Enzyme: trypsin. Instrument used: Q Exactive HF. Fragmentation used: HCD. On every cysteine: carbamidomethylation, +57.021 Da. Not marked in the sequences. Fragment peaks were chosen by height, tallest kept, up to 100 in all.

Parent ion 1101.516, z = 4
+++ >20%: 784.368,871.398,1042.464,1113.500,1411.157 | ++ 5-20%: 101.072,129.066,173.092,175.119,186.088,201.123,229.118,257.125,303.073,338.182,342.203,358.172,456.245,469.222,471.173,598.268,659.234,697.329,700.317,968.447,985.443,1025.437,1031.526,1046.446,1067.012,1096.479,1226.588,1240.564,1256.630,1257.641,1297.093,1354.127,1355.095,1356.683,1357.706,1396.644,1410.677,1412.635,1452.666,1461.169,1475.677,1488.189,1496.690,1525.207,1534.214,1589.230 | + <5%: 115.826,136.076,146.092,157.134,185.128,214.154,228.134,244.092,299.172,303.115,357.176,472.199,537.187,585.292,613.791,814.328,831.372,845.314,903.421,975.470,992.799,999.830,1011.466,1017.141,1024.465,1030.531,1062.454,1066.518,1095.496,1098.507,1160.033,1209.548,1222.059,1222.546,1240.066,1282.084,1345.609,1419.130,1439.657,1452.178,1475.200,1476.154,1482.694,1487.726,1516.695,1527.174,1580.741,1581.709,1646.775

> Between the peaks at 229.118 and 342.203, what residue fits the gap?
Observed 113.085, residue mass 113.084, matched to leucine or isoleucine (L/I).

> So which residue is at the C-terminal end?
Arginine, written R.

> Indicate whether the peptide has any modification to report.
No modification to report.

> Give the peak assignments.
y1 +R 175.119; y2 +Y 338.182; y3 +M 469.222; y4 +E 598.268; y5 +V 697.329; y6 +S 784.368; y7 +S 871.398; y8 +N 985.443; y9 +G 1042.464; y10 +A 1113.500; y11 +L 1226.588; y11(2+) 613.791; y14 +AGQ 1482.694; b2 +LD 229.118; b3 +L 342.203; b4 +N 456.245; b5 +E 585.292; b6 +D 700.317; b9 +MSQ 1046.446; b21(2+) 1222.059; b23(2+) +TY 1354.127; b25(2+) +LT 1461.169; b26(2+) +A 1496.690; b27(2+) +G 1525.207; b27(3+) 1017.141; b28(2+) +Q 1589.230; y9-H2O 1024.465; y9-NH3 1025.437; y10-H2O 1095.496; y10-NH3 1096.479; y11-NH3 1209.548; b7-NH3 814.328; b23-NH3(2+) 1345.609; b25-H2O(2+) 1452.178; b25-NH3(2+) 1452.666; b26-NH3(2+) 1488.189; b27-NH3(2+) 1516.695; b28-NH3(2+) 1580.741; a2 201.123; int AG 129.066; int LA-CO 157.134; int TA 173.092; int LA 185.128; int GQ 186.088; int LN 228.134; int NE 244.092; int AGQ 257.125; int GQL 299.172; int LNE 357.176; int TAGQ 358.172; immonium Q 101.072; immonium Y 136.076

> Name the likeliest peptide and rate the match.
LDLNEDMSQPLSHYFINSSHNTYLTAGQLAGNSSVEMYR (confidence 0.99)

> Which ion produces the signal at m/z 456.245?
Ion: b4. m/z: 456.245. Corresponds to the first 4 residues (LDLN), charge 1+.

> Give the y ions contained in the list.
y1, y2, y3, y4, y5, y6, y7, y8, y9, y10, y11 and y14.

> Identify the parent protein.
1-phosphatidylinositol 4,5-bisphosphate phosphodiesterase beta-1 (PLCB1, Q9NQ66), residues 312 to 350.

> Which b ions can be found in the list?
b2, b3, b4, b5, b6, b9, b21, b23, b25, b26, b27 and b28.